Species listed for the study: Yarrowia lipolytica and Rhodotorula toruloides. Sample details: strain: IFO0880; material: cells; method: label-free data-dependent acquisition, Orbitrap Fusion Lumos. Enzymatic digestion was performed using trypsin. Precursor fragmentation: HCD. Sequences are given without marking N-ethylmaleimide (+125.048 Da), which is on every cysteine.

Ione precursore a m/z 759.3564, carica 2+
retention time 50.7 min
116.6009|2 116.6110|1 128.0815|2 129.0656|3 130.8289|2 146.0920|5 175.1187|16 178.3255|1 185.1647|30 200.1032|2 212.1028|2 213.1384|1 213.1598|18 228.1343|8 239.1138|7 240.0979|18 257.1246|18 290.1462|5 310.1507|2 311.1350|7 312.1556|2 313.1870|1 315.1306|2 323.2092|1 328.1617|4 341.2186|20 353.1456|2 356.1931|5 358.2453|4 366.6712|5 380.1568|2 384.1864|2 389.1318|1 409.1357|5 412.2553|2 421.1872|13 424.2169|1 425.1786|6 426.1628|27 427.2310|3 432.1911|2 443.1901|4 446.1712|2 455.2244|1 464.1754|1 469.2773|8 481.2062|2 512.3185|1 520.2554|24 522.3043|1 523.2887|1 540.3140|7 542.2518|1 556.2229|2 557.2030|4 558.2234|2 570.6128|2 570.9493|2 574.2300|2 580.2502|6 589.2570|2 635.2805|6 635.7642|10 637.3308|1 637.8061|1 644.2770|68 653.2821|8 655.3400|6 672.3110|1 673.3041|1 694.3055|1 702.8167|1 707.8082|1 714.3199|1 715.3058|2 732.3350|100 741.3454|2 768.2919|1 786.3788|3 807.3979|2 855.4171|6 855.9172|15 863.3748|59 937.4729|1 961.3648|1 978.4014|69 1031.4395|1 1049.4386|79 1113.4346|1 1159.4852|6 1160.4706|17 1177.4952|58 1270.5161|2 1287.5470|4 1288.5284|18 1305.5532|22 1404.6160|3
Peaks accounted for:
y1 +R	175.1187
y2 +D	290.1462
y3 +M	421.1872
y4 +V	520.2554
y5 +D	635.2805
y6 +P	732.3350
y6²⁺	366.6712
y7 +M	863.3748
y7²⁺	432.1911
y8 +D	978.4014
y9 +A	1049.4386
y10 +Q	1177.4952
y10²⁺	589.2570
y11 +Q	1305.5532
y11²⁺	653.2821
y12 +V	1404.6160
y12²⁺	702.8167
b2 +IV	213.1598
b3 +Q	341.2186
b4 +Q	469.2773
b5 +A	540.3140
b6 +D	655.3400
b7 +M	786.3788
y6-H2O	714.3199
y6-NH3	715.3058
y10-H2O	1159.4852
y10-NH3	1160.4706
y10-H2O²⁺	580.2502
y11-H2O	1287.5470
y11-NH3	1288.5284
y11-H2O²⁺	644.2770
y12-NH3²⁺	694.3055
b3-H2O	323.2092
b5-H2O	522.3043
b5-NH3	523.2887
b6-H2O	637.3308
a2	185.1647
a5	512.3185
internal QA	200.1032
internal VQ	228.1343
internal QQ	257.1246
internal PDV	312.1556
internal QAD	315.1306
internal QQA	328.1617
internal VQQ	356.1931
internal VQQA	427.2310
internal QQAD	443.1901
internal QADM	446.1712
internal PDVMD	558.2234
Top hit: IVQQADMPDVMDR
Certainty: confident
Mods: none; Elemental formula: C62H104N18O22S2; Calculated mass: 1516.7014 Da; Error: -2.1 ppm; Bonds covered: 12 of 12; Neutral mass: 1516.698 Da; Stretches of unproven order: none